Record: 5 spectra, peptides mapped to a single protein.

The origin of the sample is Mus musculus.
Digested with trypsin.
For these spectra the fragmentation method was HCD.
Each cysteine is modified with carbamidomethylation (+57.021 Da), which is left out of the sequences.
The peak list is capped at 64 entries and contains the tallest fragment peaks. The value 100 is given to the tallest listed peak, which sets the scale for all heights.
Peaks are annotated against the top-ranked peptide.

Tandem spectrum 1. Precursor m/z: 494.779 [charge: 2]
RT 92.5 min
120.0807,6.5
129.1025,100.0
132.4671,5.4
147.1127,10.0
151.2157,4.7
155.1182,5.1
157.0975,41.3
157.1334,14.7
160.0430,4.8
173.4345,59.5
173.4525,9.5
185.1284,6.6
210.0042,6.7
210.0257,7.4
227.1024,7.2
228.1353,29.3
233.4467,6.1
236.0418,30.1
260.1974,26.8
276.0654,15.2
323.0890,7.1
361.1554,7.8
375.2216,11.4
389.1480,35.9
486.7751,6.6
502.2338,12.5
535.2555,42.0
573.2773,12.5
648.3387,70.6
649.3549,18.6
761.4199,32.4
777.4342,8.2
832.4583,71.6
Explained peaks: y1 at 147.1127, y2 at 260.1974, y3 at 375.2216, y4 at 535.2555, y5 at 648.3387, y6 at 761.4199, y7 at 832.4583, b2 at 157.0975, b3 at 228.1353, a2 at 129.1025, int AL-CO at 157.1334, int AL at 185.1284, int CD at 276.0654, int LCD at 389.1480, int LLCD at 502.2338
What it could be: {"GVALLCDIK": "99%"}

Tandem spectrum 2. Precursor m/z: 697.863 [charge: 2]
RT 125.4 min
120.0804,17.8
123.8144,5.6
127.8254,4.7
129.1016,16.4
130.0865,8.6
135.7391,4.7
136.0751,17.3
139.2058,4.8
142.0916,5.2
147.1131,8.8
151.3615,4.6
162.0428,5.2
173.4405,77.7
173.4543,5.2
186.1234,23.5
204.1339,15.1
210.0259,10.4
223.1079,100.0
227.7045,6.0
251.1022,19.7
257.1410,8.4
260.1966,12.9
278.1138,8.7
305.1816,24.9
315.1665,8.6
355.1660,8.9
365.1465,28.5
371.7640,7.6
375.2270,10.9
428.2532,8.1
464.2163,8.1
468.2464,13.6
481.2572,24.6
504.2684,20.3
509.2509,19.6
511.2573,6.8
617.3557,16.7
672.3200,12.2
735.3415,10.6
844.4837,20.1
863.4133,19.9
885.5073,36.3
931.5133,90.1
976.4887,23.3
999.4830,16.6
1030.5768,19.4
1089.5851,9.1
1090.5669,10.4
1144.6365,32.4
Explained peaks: y1 at 147.1131, y2 at 260.1966, y3 at 375.2270, y4 at 504.2684, y5 at 617.3557, y7 at 844.4837, y8 at 931.5133, y9 at 1030.5768, y10 at 1144.6365, b2 at 251.1022, b3 at 365.1465, b4 at 464.2163, y1-H2O at 129.1016, y1-NH3 at 130.0865, a2 at 223.1079, int YN at 278.1138, int SNL at 315.1665, int SNLI at 428.2532, imm Y at 136.0751
What it could be: {"SYNVSNLIEDLK": "99%"}

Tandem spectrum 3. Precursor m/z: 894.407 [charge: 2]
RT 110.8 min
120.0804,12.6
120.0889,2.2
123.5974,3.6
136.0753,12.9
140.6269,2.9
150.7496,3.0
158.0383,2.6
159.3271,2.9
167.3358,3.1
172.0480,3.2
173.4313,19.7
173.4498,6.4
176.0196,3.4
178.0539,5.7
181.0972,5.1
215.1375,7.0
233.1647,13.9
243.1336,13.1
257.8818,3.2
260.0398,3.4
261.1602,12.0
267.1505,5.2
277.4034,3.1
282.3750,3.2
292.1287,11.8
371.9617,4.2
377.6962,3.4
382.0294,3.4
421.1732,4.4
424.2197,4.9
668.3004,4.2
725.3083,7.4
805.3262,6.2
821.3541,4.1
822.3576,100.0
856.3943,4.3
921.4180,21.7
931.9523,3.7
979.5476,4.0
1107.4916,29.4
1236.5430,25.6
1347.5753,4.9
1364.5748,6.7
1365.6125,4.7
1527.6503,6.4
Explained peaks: y6 at 725.3083, y7 at 822.3576, y8 at 921.4180, y10 at 1107.4916, y11 at 1236.5430, y12 at 1364.5748, y13 at 1527.6503, b2 at 261.1602, b3 at 424.2197, y7-NH3 at 805.3262, y12-NH3 at 1347.5753, a2 at 233.1647, int YQ at 292.1287, int YQE at 421.1732, imm F at 120.0804, imm Y at 136.0753
What it could be: {"FLYQEGEVPGFECGR": "99%"}

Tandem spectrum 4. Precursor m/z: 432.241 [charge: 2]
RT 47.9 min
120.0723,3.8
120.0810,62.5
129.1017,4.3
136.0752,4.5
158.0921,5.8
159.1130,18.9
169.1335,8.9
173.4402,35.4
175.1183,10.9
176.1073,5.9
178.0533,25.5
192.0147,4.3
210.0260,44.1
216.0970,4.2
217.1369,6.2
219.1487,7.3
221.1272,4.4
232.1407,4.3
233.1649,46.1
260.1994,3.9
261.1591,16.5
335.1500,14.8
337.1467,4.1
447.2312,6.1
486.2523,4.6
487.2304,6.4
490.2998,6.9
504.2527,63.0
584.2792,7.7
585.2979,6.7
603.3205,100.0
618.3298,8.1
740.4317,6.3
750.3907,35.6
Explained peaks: y1 at 175.1183, y2 at 232.1407, y4 at 447.2312, y5 at 504.2527, y6 at 603.3205, y7 at 750.3907, b2 at 261.1591, y1-NH3 at 158.0921, y5-NH3 at 487.2304, a2 at 233.1649, int SQ at 216.0970, imm F at 120.0810
What it could be: {"IFVGSQGR": "99%"}

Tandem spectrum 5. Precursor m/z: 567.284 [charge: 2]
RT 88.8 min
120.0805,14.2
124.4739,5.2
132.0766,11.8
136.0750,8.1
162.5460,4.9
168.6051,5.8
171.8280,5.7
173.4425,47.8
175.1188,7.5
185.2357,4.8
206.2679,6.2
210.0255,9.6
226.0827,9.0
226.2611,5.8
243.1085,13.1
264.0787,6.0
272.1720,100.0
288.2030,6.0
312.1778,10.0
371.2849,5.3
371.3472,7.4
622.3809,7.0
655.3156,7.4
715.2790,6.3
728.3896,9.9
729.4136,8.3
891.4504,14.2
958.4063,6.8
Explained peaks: y1 at 175.1188, y2 at 272.1720, y6 at 728.3896, y7 at 891.4504, b2 at 243.1085, b2-NH3 at 226.0827, imm Y at 136.0750
What it could be: {"NQYDILDPR": "99%"}

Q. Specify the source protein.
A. Dynein axonemal heavy chain 8 (Dnah8, Q91XQ0).